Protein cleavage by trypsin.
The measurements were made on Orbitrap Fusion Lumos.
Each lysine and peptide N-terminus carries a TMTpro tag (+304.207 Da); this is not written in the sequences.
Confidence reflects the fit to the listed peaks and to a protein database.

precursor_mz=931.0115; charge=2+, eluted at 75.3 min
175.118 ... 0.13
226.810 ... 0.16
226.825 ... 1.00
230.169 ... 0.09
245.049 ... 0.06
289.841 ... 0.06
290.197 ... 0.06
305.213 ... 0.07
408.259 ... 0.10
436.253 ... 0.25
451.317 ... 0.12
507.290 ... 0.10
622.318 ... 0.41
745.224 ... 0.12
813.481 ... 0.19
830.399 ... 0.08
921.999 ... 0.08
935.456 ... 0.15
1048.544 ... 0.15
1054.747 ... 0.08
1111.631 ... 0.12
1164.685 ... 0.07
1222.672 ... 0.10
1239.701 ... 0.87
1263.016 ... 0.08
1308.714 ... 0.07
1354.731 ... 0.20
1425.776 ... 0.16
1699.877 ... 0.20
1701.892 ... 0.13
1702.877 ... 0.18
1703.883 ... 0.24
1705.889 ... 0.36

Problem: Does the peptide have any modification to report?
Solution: Yes, this peptide has deamidation on N3.

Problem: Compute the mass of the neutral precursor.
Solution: (m/z − 1.00728) × 2 = 1860.008 Da.

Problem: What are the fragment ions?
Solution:
175.118 y1
813.481 y7
1239.701 y11
1354.731 y12
1425.776 y13
436.253 b1
507.290 b2
622.318 b3
935.456 b6
1048.544 b7
1222.672 y11-17
408.259 a1
921.999 parent-18(2+)
305.213 cleaved tag

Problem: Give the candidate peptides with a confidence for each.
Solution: MAN(deam)QANIPVITLDR - 99%